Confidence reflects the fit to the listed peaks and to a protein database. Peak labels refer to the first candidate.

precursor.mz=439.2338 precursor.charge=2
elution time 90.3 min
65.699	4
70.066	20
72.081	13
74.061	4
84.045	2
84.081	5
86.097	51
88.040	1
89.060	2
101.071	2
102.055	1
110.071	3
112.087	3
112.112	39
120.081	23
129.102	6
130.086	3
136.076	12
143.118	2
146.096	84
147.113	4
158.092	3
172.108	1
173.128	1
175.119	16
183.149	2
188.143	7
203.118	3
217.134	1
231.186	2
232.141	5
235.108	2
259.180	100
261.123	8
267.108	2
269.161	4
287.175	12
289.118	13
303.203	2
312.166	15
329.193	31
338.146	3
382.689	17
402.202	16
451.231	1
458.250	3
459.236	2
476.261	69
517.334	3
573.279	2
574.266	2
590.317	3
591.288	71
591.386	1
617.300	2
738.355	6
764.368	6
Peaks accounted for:
- Imm-P, 70.066
- Imm-L/I, 86.097
- Imm-D, 88.040
- Imm-R-NH3, 112.087
- a1, 112.112
- Imm-F, 120.081
- y1-NH3, 158.092
- y1, 175.119
- y2, 232.141
- a2, 259.180
- b2-H2O, 269.161
- b2, 287.175
- y3-NH3, 312.166
- y3, 329.193
- b3, 402.202
- y4-H2O, 458.250
- y4-NH3, 459.236
- y4, 476.261
- y5-H2O, 573.279
- y5-NH3, 574.266
- y5, 591.288
- y6, 738.355
Leading candidate: (+26)-LFDFPGR, 0.85 / other, 0.15
Modifications: an acetaldehyde adduct on the N-terminus
Calculated monoisotopic mass: 876.4494 Da
Precursor error: +4.2 ppm
Matched intensity: 69%
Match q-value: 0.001
Organism: Homo sapiens
Neutral mass: 876.453 Da

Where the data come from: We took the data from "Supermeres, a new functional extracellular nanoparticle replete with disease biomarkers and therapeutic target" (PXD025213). The sample under study is from Homo sapiens. Protease: trypsin. Data were collected with HCD fragmentation on Q Exactive Plus.